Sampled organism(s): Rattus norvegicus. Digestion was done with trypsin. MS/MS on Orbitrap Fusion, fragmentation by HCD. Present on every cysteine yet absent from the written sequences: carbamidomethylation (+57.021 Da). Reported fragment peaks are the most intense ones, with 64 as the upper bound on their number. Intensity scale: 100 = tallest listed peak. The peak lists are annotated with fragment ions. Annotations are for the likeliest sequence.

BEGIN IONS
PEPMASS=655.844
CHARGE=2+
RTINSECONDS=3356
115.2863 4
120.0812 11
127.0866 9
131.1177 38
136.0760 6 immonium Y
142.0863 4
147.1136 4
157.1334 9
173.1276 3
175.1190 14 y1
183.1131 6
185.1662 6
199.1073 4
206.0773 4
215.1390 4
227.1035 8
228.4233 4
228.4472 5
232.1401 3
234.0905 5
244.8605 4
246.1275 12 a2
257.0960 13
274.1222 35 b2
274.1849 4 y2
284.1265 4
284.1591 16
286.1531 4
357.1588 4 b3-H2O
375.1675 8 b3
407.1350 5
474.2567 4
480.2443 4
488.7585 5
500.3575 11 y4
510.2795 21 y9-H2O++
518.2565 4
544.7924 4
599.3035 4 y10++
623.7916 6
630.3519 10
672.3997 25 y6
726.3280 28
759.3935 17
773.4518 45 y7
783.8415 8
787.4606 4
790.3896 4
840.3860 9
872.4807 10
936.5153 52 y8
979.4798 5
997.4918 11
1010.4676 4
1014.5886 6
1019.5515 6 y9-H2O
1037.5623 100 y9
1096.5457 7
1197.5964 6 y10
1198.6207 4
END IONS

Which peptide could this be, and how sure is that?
{"LCTYTGDLLVR": "confident"}

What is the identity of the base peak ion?
The peak at m/z 1037.5623 is y9: the last 9 residues (TYTGDLLVR), charge 1+.